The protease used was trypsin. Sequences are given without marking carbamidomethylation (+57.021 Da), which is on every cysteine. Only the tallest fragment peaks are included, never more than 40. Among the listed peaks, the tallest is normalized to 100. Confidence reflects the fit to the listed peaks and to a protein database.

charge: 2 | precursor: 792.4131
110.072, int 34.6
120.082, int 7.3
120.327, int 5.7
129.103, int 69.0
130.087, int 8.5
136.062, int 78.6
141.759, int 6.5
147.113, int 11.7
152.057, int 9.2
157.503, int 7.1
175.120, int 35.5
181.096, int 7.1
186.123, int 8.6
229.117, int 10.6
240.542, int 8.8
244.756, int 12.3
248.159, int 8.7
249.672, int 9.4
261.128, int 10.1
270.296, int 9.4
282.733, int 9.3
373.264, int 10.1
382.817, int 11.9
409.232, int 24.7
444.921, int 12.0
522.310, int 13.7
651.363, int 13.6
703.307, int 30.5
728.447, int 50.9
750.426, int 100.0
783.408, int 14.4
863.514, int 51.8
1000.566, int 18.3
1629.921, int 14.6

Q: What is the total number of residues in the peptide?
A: A total of 13 residues.

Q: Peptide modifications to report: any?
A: None to report.

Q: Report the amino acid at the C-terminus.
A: R = arginine.

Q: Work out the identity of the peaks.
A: y1 = 175.120 | y3 = 409.232 | y4 = 522.310 | y5 = 651.363 | y6 = 750.426 | y7 = 863.514 | y8 = 1000.566 | b6-18 = 703.307 | precursor-18^2 = 783.408 | internal VE = 229.117 | H immonium = 110.072

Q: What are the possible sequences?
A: EPVEEHIVELPHR
Confidence: secure, 99%

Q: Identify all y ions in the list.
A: y1, y3, y4, y5, y6, y7 and y8.

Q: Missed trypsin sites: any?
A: None.

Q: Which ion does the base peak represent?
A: Identity of m/z 750.426: y6 - the last 6 residues (VELPHR), charge 1+.